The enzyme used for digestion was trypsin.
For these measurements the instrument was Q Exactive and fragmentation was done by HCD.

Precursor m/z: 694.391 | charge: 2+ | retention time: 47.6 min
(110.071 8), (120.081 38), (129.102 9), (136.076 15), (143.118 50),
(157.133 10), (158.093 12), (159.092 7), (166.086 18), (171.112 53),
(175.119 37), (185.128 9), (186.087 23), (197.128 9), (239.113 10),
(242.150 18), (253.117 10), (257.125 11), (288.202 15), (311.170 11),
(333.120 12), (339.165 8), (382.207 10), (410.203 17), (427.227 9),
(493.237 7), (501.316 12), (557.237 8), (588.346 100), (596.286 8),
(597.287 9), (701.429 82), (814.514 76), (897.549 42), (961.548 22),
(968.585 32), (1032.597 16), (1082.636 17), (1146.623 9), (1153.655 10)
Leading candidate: GLANAM[Oxidation]LISNVIR (high)
Mods: oxidation on M6
Theoretical neutral mass: 1386.7653 Da
Matched intensity: 78%
Observed mass: 1386.767 Da
Peak assignments:
588.346: y(5)
701.429: y(6)
814.514: y(7)
171.112: b(2)
143.118: a(2)
897.549: y(8)-CH4SO
175.119: y(1)
968.585: y(9)-CH4SO
186.087: internal AN
961.548: y(8)
242.150: b(3)
410.203: b(5)-NH3
1082.636: y(10)-CH4SO
288.202: y(2)
333.120: internal NAM[Oxidation]
501.316: y(4)
158.093: y(1)-NH3
257.125: internal ANA
157.133: internal LA-CO
427.227: b(5)
185.128: internal LA
1146.623: y(10)
557.237: b(6)-NH3
339.165: b(4)-NH3